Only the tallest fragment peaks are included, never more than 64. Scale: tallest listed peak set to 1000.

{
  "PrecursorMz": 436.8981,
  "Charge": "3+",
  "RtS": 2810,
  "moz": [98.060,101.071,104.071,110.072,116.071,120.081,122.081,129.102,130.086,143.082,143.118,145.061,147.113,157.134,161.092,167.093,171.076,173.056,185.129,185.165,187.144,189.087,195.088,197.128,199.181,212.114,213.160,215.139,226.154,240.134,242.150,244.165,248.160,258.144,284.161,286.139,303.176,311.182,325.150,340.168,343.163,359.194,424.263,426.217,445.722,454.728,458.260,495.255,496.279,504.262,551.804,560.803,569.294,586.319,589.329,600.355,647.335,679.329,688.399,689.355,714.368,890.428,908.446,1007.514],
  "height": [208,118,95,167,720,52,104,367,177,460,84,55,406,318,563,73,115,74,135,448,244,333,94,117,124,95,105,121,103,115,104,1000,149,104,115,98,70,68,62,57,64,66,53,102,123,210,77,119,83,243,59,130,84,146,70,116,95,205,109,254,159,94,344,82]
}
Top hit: TTVRQ[+0.9840]IEDAFK (low)
Fragment matches:
ion	m/z
F immonium	120.081
y1-H2O	129.102
y1-NH3	130.086
y1	147.113
b3-H2O	284.161
y7^2	426.217
y8-H2O^2	495.255
y8^2	504.262
b5-H2O	569.294
y8	1007.514

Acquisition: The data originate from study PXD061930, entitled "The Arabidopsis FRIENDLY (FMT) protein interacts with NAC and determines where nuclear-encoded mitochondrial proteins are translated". Species sampled: Arabidopsis thaliana. The study asks which proteins are near the Arabidopsis FRIENDLY (FMT) protein during translation, using TurboID proximity labelling. Seedlings expressing Turbo-FMT or the Turbo-YFP control were labelled with biotin, with or without prior cycloheximide to block translation. Biotinylated proteins were purified and identified by LC-MS/MS. Enzyme: trypsin. Acquired on Q Exactive Plus.